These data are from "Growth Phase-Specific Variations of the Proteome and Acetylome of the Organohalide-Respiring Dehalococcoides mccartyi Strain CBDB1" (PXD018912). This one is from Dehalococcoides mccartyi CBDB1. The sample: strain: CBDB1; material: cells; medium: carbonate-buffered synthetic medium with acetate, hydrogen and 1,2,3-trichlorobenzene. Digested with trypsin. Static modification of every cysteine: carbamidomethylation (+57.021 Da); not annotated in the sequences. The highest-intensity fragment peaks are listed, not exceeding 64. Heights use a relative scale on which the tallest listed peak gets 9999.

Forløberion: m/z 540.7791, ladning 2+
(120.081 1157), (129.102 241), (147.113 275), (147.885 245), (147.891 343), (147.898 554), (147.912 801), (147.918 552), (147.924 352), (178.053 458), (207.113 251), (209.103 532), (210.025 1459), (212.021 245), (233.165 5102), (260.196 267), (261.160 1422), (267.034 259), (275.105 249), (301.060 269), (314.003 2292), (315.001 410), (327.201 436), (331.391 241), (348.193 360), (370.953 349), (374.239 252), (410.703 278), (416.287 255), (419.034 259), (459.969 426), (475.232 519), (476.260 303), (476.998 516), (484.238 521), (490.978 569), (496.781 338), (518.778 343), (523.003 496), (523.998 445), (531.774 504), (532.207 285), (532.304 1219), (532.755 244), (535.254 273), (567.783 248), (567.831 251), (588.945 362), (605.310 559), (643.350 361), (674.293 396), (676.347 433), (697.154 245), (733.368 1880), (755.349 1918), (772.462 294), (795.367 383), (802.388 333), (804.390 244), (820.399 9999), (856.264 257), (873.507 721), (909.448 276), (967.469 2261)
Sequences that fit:
  IFSGACANIK - very strong, 99%
Elemental formula: C47H77N13O14S | Error: +0.3 ppm | Intensity explained: 54% | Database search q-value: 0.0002
Peak labels: 820.399: y8, 233.165: a2, 967.469: y9, 733.368: y7, 261.160: b2, 120.081: immonium F, 605.310: y5, 484.238: y9^2, 475.232: y9-H2O^2, 531.774: precursor-H2O^2, 676.347: y6, 348.193: b3, 802.388: y8-H2O, 410.703: y8^2, 147.113: y1, 260.196: y2, 374.239: y3, 129.102: y1-H2O